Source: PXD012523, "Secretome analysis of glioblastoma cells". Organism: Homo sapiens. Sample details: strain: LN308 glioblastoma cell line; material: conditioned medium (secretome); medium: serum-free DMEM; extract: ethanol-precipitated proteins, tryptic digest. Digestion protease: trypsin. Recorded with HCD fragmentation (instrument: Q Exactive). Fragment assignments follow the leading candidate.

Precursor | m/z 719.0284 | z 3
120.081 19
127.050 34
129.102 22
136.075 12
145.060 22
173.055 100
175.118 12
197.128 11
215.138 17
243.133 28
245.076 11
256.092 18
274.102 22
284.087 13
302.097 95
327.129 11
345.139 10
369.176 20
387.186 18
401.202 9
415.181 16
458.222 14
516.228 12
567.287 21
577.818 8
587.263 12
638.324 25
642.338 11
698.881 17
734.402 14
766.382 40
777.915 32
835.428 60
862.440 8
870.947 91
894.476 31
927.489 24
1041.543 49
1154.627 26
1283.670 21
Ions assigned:
y1: 175.118
y5: 567.287
y6: 638.324
y7: 766.382
y8: 894.476
y9: 1041.543
y10: 1154.627
y10(2+): 577.818
y11: 1283.670
y11(2+): 642.338
y12(2+): 698.881
y13(2+): 734.402
y14(2+): 777.915
y15(2+): 835.428
y16(2+): 870.947
y17(2+): 927.489
b2: 173.055
b3: 302.097
b4: 415.181
y16-NH3(2+): 862.440
b3-H2O: 284.087
a2: 145.060
a3: 274.102
a4: 387.186
int EL-CO: 215.138
int EL: 243.133
int DE: 245.076
int ADSA: 345.139
int SALE: 401.202
imm(F): 120.081
Putative peptide: GDELADSALEIFKQASAFSR - very high, 99%
Mods: none | Chemical formula: C94H147N25O33 | Theoretical neutral mass: 2154.0593 Da | Matched intensity: 84% | Bond coverage: 15 of 19 | Protein: Transforming growth factor-beta-induced protein ig-h3 (TGFBI, Q15582) | Location: 643-662 | Protein's organism: Homo sapiens | Observed mass: 2154.063 Da